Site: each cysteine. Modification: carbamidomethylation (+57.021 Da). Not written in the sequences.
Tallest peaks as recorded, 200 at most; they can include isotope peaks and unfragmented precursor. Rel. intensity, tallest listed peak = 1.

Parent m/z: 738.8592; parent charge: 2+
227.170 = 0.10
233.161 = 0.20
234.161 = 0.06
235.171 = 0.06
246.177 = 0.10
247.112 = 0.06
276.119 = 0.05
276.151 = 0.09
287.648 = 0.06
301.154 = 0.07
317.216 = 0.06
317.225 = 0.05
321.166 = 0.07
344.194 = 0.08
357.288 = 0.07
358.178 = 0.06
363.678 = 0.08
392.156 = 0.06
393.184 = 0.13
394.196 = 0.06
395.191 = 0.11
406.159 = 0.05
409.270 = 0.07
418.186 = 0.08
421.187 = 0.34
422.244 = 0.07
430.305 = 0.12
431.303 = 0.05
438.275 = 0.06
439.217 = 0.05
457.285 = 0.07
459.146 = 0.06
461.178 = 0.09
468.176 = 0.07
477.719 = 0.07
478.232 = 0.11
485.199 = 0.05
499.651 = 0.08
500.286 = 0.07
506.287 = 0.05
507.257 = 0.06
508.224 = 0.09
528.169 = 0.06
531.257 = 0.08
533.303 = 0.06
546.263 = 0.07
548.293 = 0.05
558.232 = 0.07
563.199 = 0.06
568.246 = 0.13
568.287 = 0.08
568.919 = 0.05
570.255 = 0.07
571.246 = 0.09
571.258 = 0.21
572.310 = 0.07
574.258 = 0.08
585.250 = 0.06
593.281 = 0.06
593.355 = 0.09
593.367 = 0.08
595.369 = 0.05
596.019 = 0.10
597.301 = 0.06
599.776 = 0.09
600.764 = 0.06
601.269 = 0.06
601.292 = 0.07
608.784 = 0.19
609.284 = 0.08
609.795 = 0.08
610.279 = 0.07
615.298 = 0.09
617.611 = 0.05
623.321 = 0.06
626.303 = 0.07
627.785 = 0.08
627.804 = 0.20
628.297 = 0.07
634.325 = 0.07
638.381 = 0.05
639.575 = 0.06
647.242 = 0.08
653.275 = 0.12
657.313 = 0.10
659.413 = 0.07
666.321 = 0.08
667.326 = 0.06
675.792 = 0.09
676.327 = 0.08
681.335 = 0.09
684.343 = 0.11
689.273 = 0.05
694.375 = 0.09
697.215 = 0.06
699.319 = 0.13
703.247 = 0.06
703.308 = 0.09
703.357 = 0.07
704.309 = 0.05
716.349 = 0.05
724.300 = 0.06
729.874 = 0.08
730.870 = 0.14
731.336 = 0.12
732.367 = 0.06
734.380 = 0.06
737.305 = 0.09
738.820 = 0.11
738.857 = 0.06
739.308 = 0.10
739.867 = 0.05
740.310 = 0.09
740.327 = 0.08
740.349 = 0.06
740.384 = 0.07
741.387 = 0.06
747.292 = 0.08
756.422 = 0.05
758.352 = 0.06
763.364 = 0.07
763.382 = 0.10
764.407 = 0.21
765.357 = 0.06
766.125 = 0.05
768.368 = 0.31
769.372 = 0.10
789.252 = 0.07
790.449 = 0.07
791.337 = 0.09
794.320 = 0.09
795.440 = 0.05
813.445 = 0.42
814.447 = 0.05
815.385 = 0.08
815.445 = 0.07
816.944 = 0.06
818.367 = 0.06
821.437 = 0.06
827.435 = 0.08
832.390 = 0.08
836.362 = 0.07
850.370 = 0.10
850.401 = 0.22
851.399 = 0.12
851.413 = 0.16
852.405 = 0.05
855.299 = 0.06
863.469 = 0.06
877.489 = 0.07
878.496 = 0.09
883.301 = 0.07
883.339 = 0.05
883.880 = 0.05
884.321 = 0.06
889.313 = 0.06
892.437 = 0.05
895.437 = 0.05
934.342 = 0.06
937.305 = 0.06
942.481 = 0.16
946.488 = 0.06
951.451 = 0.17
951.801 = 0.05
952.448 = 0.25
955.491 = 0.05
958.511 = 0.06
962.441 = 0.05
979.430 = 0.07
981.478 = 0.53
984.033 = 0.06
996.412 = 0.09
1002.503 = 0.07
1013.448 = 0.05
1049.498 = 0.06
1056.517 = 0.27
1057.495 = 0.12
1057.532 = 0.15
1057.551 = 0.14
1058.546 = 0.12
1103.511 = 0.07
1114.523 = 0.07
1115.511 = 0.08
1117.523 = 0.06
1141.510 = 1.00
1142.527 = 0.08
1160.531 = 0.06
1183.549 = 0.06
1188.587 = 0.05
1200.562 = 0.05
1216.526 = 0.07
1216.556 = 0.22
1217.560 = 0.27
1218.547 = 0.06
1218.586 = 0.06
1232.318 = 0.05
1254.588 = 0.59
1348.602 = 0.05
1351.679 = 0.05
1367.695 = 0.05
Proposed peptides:
1. FICNEGYYLIGK | secure
Modifications: only the fixed ones | Formula: C69H101N15O19S | Cleavages seen: 8 of 11 | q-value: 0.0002 | Neutral mass: 1475.704 Da | Termini: one end was not made by the enzyme | Residues whose order the peaks leave open: F1-I2, I10-K12
Fragment ions: 317.216 (y3), 430.305 (y4), 593.367 (y5), 756.422 (y6), 813.445 (y7), 942.481 (y8), 1056.517 (y9), 1216.556 (y10), 608.784 (y10++), 421.187 (b3), 599.776 (y10-H2O++), 647.242 (b5-NH3), 233.161 (a2), 738.857 (p++), 609.284 (y10++ isotope), 814.447 (y7 isotope), 1217.560 (y10 isotope)

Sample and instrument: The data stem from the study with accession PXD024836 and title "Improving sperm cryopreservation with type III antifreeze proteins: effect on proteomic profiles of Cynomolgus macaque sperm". Recorded for this sample: organism: Macaca fascicularis; material: sperm. Protein digestion was performed with trypsin. Which instrument? timsTOF Pro.